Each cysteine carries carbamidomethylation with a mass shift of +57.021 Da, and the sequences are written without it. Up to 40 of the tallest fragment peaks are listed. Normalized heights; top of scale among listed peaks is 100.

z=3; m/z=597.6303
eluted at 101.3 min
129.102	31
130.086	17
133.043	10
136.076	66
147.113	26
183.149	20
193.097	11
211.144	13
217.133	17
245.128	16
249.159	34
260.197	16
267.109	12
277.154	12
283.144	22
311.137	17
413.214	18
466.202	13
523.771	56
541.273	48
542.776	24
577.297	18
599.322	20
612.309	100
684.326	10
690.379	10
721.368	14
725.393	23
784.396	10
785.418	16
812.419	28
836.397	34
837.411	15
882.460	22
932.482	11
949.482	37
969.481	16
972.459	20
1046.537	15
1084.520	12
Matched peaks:
147.11	y(1)+
413.21	y(3)+
541.27	y(5)+
612.31	y(6)+
725.39	y(7)+
812.42	y(8)+
972.46	y(9)+
577.30	b(4)+
690.38	b(5)+
130.09	y(1)-NH3+
129.10	a(1)+
267.11	internal HE
133.04	imm C(cam)
136.08	imm Y
Candidate: [Carbamyl]-IYKEIECSIAGAHEK (prob. 99%)
Modifications: carbamylation on the N-terminus; Calculated mass: 1789.8669 Da; Protein match: THO complex subunit 7 (THOC7, Q6I9Y2); Protein's organism: Homo sapiens; Neutral mass: 1789.869 Da

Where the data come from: Species sampled: Homo sapiens. Recorded for this sample: strain: LoVo. The protease used was trypsin. Fragmentation was done with HCD.